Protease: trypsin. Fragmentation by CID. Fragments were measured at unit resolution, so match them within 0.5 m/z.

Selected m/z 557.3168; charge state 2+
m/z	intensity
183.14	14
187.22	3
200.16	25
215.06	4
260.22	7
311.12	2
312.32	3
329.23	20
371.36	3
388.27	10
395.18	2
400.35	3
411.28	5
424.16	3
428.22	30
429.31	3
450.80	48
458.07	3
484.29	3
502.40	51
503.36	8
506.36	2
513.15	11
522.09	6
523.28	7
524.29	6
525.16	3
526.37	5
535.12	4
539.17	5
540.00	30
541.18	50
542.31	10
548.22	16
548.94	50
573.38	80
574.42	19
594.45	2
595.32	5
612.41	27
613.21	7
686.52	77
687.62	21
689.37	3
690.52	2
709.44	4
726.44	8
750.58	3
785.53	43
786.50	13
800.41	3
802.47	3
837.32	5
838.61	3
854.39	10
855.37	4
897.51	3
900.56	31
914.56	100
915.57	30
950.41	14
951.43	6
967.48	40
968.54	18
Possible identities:
- AQEVLANQIK (99%)
Calculated mass: 1112.6190 Da | Backbone bonds with an ion: 8 of 9 | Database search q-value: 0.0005 | Taxon: Butyrivibrio fibrisolvens | Residues whose order the peaks leave open: A1-Q2
Fragment ions:
ion	m/z
b2-NH3	183.14
b2	200.16
y2	260.22
b3-H2O	311.12
b3	329.23
y3-NH3	371.36
y3	388.27
a4	400.35
b4-NH3	411.28
b4	428.22
b4 isotope	429.31
y4-H2O	484.29
y4	502.40
y4 isotope	503.36
b5-H2O	523.28
precursor-H2O²⁺	548.22
y5	573.38
y5 isotope	574.42
b6-H2O	594.45
b6-NH3	595.32
b6	612.41
b6 isotope	613.21
y6	686.52
y6 isotope	687.62
b7-NH3	709.44
b7	726.44
y7	785.53
y7 isotope	786.50
b8	854.39
b8 isotope	855.37
y8-NH3	897.51
y8	914.56
y8 isotope	915.57
b9	967.48
b9 isotope	968.54